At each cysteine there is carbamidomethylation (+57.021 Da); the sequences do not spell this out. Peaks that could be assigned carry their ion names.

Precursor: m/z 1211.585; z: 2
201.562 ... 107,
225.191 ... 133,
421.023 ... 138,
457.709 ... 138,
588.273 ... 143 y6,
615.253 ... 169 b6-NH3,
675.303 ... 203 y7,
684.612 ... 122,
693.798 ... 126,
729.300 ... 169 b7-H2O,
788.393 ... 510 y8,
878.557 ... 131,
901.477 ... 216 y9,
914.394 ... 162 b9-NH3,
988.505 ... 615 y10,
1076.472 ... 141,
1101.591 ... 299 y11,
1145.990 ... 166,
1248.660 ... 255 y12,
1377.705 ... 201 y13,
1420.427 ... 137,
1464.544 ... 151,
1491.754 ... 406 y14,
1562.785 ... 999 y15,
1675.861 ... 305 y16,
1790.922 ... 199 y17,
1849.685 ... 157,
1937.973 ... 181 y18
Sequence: QANGNFDIANEFISILSSAN(-17.03)GTR, 65%; something unlisted, 35%

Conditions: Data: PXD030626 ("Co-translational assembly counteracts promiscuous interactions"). The sample was prepared from Saccharomyces cerevisiae. Recorded for this sample: material: affinity pull-down eluate. Proteins were cut into peptides with trypsin. The experiment used Orbitrap Fusion Lumos as its mass spectrometer. Fragment m/z values are singly charged equivalents where a charge could be assigned, and as recorded otherwise.